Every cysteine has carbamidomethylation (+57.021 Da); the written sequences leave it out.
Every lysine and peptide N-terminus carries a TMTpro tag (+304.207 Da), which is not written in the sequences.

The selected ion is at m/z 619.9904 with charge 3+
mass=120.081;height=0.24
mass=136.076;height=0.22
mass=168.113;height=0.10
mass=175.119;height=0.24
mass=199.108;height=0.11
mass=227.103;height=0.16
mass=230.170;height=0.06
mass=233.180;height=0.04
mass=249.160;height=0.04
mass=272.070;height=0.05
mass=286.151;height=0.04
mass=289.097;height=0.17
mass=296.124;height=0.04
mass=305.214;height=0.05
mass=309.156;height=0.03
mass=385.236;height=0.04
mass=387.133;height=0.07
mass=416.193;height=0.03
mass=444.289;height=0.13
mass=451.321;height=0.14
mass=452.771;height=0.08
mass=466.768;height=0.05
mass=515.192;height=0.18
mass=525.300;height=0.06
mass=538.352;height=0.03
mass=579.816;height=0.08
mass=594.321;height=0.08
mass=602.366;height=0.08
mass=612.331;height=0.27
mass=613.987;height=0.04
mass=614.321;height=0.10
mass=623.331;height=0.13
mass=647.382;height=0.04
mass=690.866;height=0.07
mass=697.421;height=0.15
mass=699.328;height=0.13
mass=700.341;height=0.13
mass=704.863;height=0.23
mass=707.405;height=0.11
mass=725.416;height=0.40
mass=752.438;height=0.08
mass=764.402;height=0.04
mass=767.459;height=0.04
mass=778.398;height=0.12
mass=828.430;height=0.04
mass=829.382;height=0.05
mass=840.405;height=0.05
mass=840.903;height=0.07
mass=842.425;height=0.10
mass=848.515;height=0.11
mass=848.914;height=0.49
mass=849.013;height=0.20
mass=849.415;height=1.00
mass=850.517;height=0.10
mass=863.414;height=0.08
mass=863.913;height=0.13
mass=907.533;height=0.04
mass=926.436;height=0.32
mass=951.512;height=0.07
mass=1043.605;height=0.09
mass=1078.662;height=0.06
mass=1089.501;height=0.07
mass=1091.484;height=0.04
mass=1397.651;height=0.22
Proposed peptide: RPPNYPESYFQR (0.99)
Mods: only the fixed ones | Chemical formula: C79[13C]7H125N21[15N]2O23 | Theoretical neutral mass: 1856.9494 Da | Matched intensity: 34% | Source protein: WASH complex subunit 5 (Washc5, Q8C2E7) | Organism: Mus musculus | Observed mass: 1856.949 Da
Peak labels: imm F (120.081), imm Y (136.076), y1 (175.119), y2-NH3 (286.151), intact tag (305.214), int(PPN) (309.156), b4 2+ (385.236), b5 2+ (466.768), b7 2+ (579.816), p-H2O 3+ (613.987), p-NH3 3+ (614.321), b8 2+ (623.331), y11 2+ (699.328), y5 (700.341), b9 2+ (704.863), b4-NH3 (752.438), b10 2+ (778.398), y6 (829.382), b11 2+ (842.425), y7 (926.436), y8 (1089.501), y11 (1397.651)

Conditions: The material is from Mus musculus. Digest: trypsin. For these spectra the fragmentation method was HCD.